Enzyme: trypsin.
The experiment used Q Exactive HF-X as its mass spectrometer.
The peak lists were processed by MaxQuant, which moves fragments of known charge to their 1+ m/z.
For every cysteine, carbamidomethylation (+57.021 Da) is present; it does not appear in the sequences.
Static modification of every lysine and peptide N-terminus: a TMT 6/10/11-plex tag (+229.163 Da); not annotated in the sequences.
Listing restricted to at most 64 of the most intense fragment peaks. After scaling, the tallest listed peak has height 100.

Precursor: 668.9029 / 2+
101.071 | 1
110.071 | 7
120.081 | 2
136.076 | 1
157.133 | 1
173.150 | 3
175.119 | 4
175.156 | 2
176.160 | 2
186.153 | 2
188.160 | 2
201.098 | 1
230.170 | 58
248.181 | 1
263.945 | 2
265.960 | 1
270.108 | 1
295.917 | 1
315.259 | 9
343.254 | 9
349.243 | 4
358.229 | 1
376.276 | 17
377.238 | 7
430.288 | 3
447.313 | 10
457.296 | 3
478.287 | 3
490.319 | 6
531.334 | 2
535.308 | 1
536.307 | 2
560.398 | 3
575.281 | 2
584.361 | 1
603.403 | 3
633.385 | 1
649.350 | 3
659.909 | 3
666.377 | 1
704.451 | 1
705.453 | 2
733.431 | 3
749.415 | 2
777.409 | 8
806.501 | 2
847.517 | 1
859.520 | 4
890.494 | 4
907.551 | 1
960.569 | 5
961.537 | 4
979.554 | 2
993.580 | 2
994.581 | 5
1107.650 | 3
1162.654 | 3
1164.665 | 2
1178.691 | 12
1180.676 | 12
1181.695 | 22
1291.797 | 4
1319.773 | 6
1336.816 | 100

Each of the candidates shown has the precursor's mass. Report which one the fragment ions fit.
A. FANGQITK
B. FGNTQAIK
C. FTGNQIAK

C, sequence FTGNQIAK.

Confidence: 99%
Fragment ions: 230.170 intact tag, 376.276 y1, 447.313 y2, 777.409 b5, 377.238 b1, 960.569 y7, 349.243 a1, 890.494 b6, 961.537 b7, 859.520 y6, 560.398 y3, 430.288 y2-NH3, 649.350 b4, 478.287 b2, 120.081 immonium F, 749.415 a5, 101.071 immonium Q, 535.308 b3